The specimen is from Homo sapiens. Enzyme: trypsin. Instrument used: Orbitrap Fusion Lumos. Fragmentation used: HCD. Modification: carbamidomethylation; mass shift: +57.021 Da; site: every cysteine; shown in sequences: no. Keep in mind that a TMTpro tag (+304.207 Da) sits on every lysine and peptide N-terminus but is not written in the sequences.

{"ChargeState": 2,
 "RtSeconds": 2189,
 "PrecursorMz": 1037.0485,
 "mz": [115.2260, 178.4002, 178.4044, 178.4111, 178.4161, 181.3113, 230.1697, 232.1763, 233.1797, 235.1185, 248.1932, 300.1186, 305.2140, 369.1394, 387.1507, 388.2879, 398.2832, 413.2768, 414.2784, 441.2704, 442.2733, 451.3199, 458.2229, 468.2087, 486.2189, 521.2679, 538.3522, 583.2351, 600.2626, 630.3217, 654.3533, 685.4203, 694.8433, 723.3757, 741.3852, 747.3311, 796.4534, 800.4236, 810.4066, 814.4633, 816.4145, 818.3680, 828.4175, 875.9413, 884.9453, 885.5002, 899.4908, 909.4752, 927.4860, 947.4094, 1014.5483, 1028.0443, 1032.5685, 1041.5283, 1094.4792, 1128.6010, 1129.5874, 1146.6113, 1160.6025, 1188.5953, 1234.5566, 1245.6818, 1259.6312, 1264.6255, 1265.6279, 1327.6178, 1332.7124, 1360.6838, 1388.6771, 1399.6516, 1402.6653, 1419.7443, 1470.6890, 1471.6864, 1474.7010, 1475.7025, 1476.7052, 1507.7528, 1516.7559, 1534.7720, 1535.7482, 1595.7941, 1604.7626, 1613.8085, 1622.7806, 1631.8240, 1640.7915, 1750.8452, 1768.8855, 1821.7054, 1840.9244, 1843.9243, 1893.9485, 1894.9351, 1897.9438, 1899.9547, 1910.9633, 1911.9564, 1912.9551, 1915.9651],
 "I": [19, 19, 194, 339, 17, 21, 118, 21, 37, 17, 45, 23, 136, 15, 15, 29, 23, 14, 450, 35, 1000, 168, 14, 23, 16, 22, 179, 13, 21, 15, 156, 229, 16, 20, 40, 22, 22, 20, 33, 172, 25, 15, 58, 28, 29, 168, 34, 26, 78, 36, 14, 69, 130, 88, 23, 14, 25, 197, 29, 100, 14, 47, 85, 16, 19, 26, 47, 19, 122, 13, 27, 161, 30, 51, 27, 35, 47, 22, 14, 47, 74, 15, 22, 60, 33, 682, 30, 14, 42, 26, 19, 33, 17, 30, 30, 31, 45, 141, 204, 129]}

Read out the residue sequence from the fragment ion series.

Precursor record: m/z 1037.0485 | charge 2+ | neutral mass 2072.082 Da.

Starting from water plus a proton (19.018), the y series reads from the C-terminus:
y1 451.3199: +432.3021 = K(+304.21)
y2 538.3522: +87.0323 = S
y3 685.4203: +147.0681 = F
y4 814.4633: +129.0430 = E
y5 885.5002: +71.0369 = A
y6 1032.5685: +147.0683 = F
y7 1146.6113: +114.0428 = N
y8 1245.6818: +99.0705 = V
y9 1332.7124: +87.0306 = S
y10 1419.7443: +87.0319 = S
y11 1534.7720: +115.0277 = D
y12 1631.8240: +97.0520 = P
Step from the final y ion to the whole peptide (MH+): 441.27 = H with the terminal +304.21

b ladder as read from the N-terminus, with a proton (1.007) as the base:
b1 442.2733: +441.2660 = H with the terminal +304.21
b3 654.3533: +212.0800 = possibly D + P
b4 741.3852: +87.0319 = S
b5 828.4175: +87.0323 = S
b6 927.4860: +99.0685 = V
b7 1041.5283: +114.0423 = N
b8 1188.5953: +147.0670 = F
b9 1259.6312: +71.0359 = A
b10 1388.6771: +129.0459 = E
b11 1535.7482: +147.0711 = F
b12 1622.7806: +87.0324 = S
Taking water and the last b ion from MH+ leaves 432.30 = K(+304.21)

Record: peptide HPDSSVNFAEFSK, matched; mass 2072.082 Da, calculated.

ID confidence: 0.99
Annotated peaks:
m/z 451.3199: y1
m/z 538.3522: y2
m/z 685.4203: y3
m/z 814.4633: y4
m/z 885.5002: y5
m/z 1032.5685: y6
m/z 1146.6113: y7
m/z 1245.6818: y8
m/z 1332.7124: y9
m/z 1419.7443: y10
m/z 1534.7720: y11
m/z 1631.8240: y12
m/z 816.4145: y12^2
m/z 442.2733: b1
m/z 654.3533: b3
m/z 741.3852: b4
m/z 828.4175: b5
m/z 927.4860: b6
m/z 1041.5283: b7
m/z 521.2679: b7^2
m/z 1188.5953: b8
m/z 1259.6312: b9
m/z 630.3217: b9^2
m/z 1388.6771: b10
m/z 694.8433: b10^2
m/z 1535.7482: b11
m/z 1622.7806: b12
m/z 796.4534: y4-18
m/z 1128.6010: y7-18
m/z 1129.5874: y7-17
m/z 1516.7559: y11-18
m/z 1613.8085: y12-18
m/z 723.3757: b4-18
m/z 810.4066: b5-18
m/z 909.4752: b6-18
m/z 1604.7626: b12-18
m/z 414.2784: a1
m/z 800.4236: a5
m/z 899.4908: a6
m/z 1160.6025: a8
m/z 1360.6838: a10
m/z 1507.7528: a11
m/z 1028.0443: precursor-18^2
m/z 300.1186: int PDS
m/z 387.1507: int PDSS
m/z 486.2189: int PDSSV
m/z 600.2626: int PDSSVN
m/z 305.2140: cleaved tag